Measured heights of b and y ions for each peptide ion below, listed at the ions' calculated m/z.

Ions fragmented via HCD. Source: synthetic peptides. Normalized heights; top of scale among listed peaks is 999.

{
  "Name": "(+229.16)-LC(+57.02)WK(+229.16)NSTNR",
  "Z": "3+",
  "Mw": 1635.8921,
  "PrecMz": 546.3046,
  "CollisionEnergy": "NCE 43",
  "peak_mz": [175.12, 289.16, 343.25, 390.21, 474.77, 477.24, 503.28, 523.81, 567.81, 580.84, 591.28, 624.35, 647.83, 689.36, 1294.65],
  "rel": [999, 120, 440, 70, 70, 170, 450, 400, 130, 150, 190, 90, 240, 130, 50],
  "assignment": ["y1", "y2", "b1", "y3", "y6++", "y4", "b2", "b4++", "y7++", "b5++", "y5", "b6++", "y8++", "b3", "y8"]
}

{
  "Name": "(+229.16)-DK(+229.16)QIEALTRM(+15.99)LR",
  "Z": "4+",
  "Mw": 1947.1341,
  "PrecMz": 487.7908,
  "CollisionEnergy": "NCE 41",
  "peak_mz": [175.12, 288.20, 345.20, 351.73, 415.76, 435.24, 472.30, 503.28, 505.31, 536.82, 554.32, 572.34, 592.01, 628.88, 679.41, 887.52],
  "rel": [430, 150, 230, 190, 859, 20, 999, 20, 180, 929, 40, 649, 30, 190, 110, 20],
  "assignment": ["y1", "y2", "b1", "b2++", "b3++", "y3", "b4++", "y8++", "b9+++", "b5++", "b10+++", "b6++", "b11+++", "b7++", "b8++", "b11++"]
}

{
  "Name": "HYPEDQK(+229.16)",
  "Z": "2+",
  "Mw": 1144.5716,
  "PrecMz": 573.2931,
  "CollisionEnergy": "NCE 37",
  "peak_mz": [301.13, 376.28, 423.23, 504.33, 504.76, 619.36, 748.40, 845.46, 1008.52],
  "rel": [829, 110, 150, 300, 50, 150, 140, 999, 60],
  "assignment": ["b2", "y1", "y5++", "y2", "y6++", "y3", "y4", "y5", "y6"]
}

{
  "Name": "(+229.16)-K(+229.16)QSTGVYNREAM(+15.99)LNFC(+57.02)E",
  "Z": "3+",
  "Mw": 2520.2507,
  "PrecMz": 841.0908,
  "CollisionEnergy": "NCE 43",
  "peak_mz": [148.06, 294.22, 308.09, 358.25, 401.76, 452.29, 455.16, 480.80, 530.33, 587.43, 611.86, 668.88, 715.49, 746.94, 811.46, 846.98, 960.59, 1059.66, 1222.72, 1336.76],
  "rel": [230, 250, 999, 230, 250, 270, 40, 619, 779, 390, 410, 330, 110, 140, 210, 190, 130, 110, 40, 40],
  "assignment": ["y1", "b1++", "y2", "b2++", "b3++", "b4++", "y3", "b5++", "b6++", "b1", "b7++", "b8++", "b2", "b9++", "b10++", "b11++", "b5", "b6", "b7", "b8"]
}

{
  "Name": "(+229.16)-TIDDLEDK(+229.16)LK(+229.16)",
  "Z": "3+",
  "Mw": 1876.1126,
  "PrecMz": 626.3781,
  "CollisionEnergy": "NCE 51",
  "peak_mz": [331.22, 376.28, 423.81, 444.30, 489.36, 559.33, 674.36, 787.44, 846.62, 916.48, 1031.51],
  "rel": [839, 619, 110, 200, 360, 529, 999, 130, 40, 50, 140],
  "assignment": ["b1", "y1", "y3++", "b2", "y2", "b3", "b4", "b5", "y3", "b6", "b7"]
}

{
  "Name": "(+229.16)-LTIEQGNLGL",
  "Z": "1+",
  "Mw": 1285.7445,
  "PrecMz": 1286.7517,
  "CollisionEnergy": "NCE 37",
  "peak_mz": [302.21, 343.25, 444.30, 557.39, 686.43, 814.49, 871.51, 985.55, 1098.64, 1155.66],
  "rel": [10, 609, 999, 410, 589, 230, 170, 250, 50, 20],
  "assignment": ["y3", "b1", "b2", "b3", "b4", "b5", "b6", "b7", "b8", "b9"]
}

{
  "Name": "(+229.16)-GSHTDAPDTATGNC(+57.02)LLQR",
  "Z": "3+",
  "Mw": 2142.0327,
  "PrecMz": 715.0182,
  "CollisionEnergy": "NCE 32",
  "peak_mz": [175.12, 256.14, 303.18, 306.67, 345.19, 364.18, 374.22, 399.70, 416.26, 448.23, 481.25, 505.74, 511.28, 529.35, 556.26, 591.78, 612.33, 673.33, 689.38, 708.85, 727.36, 798.39, 803.42, 860.44, 961.49, 1010.47, 1032.53, 1133.57, 1182.56, 1248.60, 1345.65, 1416.69],
  "rel": [250, 60, 120, 110, 40, 999, 30, 609, 90, 130, 50, 370, 180, 80, 240, 120, 70, 140, 150, 30, 589, 599, 160, 519, 649, 40, 330, 260, 40, 150, 270, 40],
  "assignment": ["y1", "b3++", "y2", "b4++", "y5++", "b5++", "b2", "b6++", "y3", "b7++", "y8++", "b8++", "b3", "y4", "b9++", "b10++", "b4", "y12++", "y5", "y13++", "b5", "b6", "y6", "y7", "y8", "b8", "y9", "y10", "b10", "y11", "y12", "y13"]
}

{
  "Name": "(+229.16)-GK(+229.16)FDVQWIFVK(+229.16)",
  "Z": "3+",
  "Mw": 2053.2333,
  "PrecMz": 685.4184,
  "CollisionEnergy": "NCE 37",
  "peak_mz": [322.73, 376.28, 396.26, 453.78, 475.34, 503.31, 567.34, 622.41, 644.45, 660.38, 716.92, 735.50, 790.46, 839.99, 906.54, 921.58, 1005.61, 1049.63, 1133.67, 1148.70, 1319.75, 1410.80, 1432.84],
  "rel": [10, 430, 20, 999, 280, 170, 859, 669, 20, 490, 210, 290, 110, 30, 130, 160, 50, 50, 130, 90, 30, 10, 20],
  "assignment": ["b2++", "y1", "b3++", "b4++", "y2", "b5++", "b6++", "y3", "b2", "b7++", "b8++", "y4", "b9++", "b10++", "b4", "y5", "b5", "y6", "b6", "y7", "b7", "y9", "b8"]
}

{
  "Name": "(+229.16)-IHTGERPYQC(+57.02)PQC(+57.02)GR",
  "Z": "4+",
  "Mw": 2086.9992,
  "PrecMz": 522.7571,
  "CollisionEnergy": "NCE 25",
  "peak_mz": [175.12, 232.14, 240.66, 291.18, 309.14, 319.69, 343.25, 389.16, 392.17, 395.22, 437.91, 462.27, 480.31, 491.25, 520.23, 523.60, 536.91, 566.29, 583.25, 592.32, 617.28, 656.35, 661.30, 725.82, 736.37, 754.33, 777.31, 804.85, 848.92],
  "rel": [60, 50, 200, 120, 400, 20, 100, 80, 250, 10, 300, 30, 210, 240, 150, 250, 20, 20, 20, 100, 999, 539, 20, 30, 300, 200, 140, 160, 30],
  "assignment": ["y1", "y2", "b2++", "b3++", "y5++", "b4++", "b1", "y6++", "y3", "b8+++", "b9+++", "b6++", "b2", "b10+++", "y4", "b11+++", "y13+++", "b12+++", "y9++", "b8++", "y5", "b9++", "y10++", "y11++", "b10++", "y12++", "y6", "y13++", "b12++"]
}

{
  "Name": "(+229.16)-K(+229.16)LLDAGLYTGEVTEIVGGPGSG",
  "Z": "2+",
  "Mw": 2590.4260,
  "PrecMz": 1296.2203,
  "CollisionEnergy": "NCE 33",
  "peak_mz": [163.07, 220.09, 317.15, 374.17, 431.19, 530.26, 587.43, 643.34, 700.51, 772.38, 810.47, 813.60, 860.01, 910.53, 928.62, 975.05, 999.66, 1031.60, 1056.68, 1081.13, 1109.64, 1138.15, 1169.77, 1332.83, 1433.88, 1490.90, 1619.94, 1719.01, 1820.06],
  "rel": [40, 20, 999, 430, 300, 270, 180, 70, 120, 10, 879, 150, 659, 310, 579, 619, 130, 210, 80, 70, 30, 20, 190, 140, 50, 20, 60, 20, 10],
  "assignment": ["y2", "y3", "y4", "y5", "y6", "y7", "b1", "y8", "b2", "y9", "b11++", "b3", "b12++", "b13++", "b4", "b14++", "b5", "b15++", "b6", "b16++", "b17++", "b18++", "b7", "b8", "b9", "b10", "b11", "b12", "b13"]
}

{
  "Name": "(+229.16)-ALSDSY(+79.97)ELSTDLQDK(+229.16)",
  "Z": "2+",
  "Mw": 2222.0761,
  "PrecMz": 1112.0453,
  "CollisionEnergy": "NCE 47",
  "peak_mz": [301.21, 376.28, 414.29, 491.30, 501.32, 616.35, 619.36, 703.38, 732.45, 946.41, 1075.45],
  "rel": [999, 559, 330, 140, 150, 569, 50, 210, 100, 50, 60],
  "assignment": ["b1", "y1", "b2", "y2", "b3", "b4", "y3", "b5", "y4", "b6", "b7"]
}

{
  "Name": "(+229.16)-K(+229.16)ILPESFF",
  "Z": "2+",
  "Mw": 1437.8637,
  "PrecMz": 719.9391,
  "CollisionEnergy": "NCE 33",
  "peak_mz": [166.09, 313.15, 400.19, 455.83, 520.35, 563.87, 587.43, 626.28, 637.40, 700.51, 739.37, 813.60, 1039.69, 1126.72, 1273.79],
  "rel": [80, 130, 30, 60, 709, 999, 170, 260, 460, 220, 30, 410, 90, 80, 10],
  "assignment": ["y1", "y2", "y3", "b4++", "b5++", "b6++", "b1", "y5", "b7++", "b2", "y6", "b3", "b5", "b6", "b7"]
}

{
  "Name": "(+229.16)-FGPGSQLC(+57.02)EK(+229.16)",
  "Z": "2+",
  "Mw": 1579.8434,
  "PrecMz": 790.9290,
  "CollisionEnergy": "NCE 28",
  "peak_mz": [376.28, 377.24, 434.26, 505.32, 531.31, 574.30, 588.33, 602.81, 665.35, 675.37, 778.43, 803.42, 906.49, 916.51, 993.52, 1050.55, 1076.54, 1147.60, 1204.62],
  "rel": [689, 999, 669, 190, 30, 110, 80, 340, 330, 120, 190, 160, 80, 90, 50, 40, 50, 170, 260],
  "assignment": ["y1", "b1", "b2", "y2", "b3", "y8++", "b4", "y9++", "y3", "b5", "y4", "b6", "y5", "b7", "y6", "y7", "b8", "y8", "y9"]
}

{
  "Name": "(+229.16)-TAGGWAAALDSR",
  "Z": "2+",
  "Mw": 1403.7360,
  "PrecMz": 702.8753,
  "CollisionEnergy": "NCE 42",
  "peak_mz": [175.12, 262.15, 331.22, 377.18, 402.26, 459.28, 490.26, 516.30, 561.30, 632.34, 702.38, 703.37, 773.41, 844.45, 915.49, 946.47, 1003.50, 1074.53, 1143.60, 1230.63],
  "rel": [130, 999, 130, 30, 60, 50, 10, 100, 20, 20, 120, 140, 130, 90, 60, 10, 30, 30, 40, 10],
  "assignment": ["y1", "y2", "b1", "y3", "b2", "b3", "y4", "b4", "y5", "y6", "b5", "y7", "b6", "b7", "b8", "y9", "y10", "y11", "b10", "b11"]
}